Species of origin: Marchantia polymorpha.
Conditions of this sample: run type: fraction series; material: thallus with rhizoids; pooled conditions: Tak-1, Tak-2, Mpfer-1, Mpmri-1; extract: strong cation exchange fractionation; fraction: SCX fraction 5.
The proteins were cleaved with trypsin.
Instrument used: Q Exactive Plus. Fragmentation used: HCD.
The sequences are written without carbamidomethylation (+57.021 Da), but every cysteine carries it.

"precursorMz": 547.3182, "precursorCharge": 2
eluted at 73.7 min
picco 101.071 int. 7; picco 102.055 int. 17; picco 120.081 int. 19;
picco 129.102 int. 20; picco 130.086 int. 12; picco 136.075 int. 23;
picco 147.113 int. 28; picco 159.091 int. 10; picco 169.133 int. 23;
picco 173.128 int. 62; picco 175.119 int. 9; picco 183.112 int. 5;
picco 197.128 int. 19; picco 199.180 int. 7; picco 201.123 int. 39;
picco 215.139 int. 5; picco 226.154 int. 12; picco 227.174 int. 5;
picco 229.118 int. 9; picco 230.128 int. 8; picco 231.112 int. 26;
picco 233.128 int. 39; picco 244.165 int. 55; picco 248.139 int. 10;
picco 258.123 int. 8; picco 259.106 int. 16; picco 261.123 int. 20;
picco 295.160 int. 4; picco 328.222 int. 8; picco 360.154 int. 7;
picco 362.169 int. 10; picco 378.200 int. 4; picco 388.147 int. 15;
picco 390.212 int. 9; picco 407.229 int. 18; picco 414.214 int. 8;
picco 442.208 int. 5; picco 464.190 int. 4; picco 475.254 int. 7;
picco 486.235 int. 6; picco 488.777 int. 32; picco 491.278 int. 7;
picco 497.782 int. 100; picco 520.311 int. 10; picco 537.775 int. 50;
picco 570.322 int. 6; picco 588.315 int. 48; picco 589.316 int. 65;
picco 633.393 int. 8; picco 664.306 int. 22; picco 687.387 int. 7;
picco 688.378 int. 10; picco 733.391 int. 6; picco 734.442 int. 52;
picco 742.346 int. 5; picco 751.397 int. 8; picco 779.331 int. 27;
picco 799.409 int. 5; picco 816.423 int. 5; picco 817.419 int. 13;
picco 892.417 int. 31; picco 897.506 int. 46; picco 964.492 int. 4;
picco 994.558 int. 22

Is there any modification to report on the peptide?
No, none to report.

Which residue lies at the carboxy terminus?
Lysine (K).

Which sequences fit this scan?
1. VPYTLLYPK (99%)

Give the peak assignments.
  129.102 y1-H2O+
  130.086 y1-NH3+
  136.075 imm. Y
  147.113 y1+
  169.133 a2+
  197.128 b2+
  226.154 y2-H2O+
  244.165 y2+
  328.222 int(TLL)
  362.169 int(PYT)
  378.200 int(YTL)
  407.229 y3+
  475.254 int(PYTL)
  488.777 y8-H2O++
  497.782 y8++
  520.311 y4+
  633.393 y5+
  734.442 y6+
  751.397 int(PYTLLY)
  897.506 y7+
  994.558 y8+